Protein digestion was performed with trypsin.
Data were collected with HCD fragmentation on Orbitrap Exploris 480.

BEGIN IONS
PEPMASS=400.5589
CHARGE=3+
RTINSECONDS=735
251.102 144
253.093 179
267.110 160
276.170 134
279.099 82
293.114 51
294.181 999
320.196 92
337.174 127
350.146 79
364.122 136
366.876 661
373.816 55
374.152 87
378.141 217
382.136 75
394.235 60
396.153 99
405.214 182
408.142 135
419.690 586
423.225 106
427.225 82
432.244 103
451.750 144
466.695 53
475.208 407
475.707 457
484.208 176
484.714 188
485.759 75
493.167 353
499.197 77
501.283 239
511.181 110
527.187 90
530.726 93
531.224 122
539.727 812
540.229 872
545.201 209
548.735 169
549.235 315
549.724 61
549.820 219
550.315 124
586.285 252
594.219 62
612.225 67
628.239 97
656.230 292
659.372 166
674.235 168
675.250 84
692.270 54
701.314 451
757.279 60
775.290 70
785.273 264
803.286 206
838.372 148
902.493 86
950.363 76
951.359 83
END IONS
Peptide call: TPVDKGGIGEVK
Certainty: 90%
Chemical formula: C52H90N14O18
Calculated monoisotopic mass: 1198.6558 Da
Explained intensity: 11%
Bonds covered: 6 of 11
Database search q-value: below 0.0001
Order not shown by the fragments: G6-I8, G9-K12
What each peak is: 432.244 y_4; 659.372 y_7; 394.235 y_8^2+; 902.493 y_9; 451.750 y_9^2+; 501.283 y_10^2+; 366.876 y_11^3+
Looks chimeric with: TEEHDYEFK/3 at m/z 399.84, with 294.181 y_2; 423.225 y_3; 586.285 y_4; 612.225 b_5; 701.314 y_5; 775.290 b_6; 838.372 y_6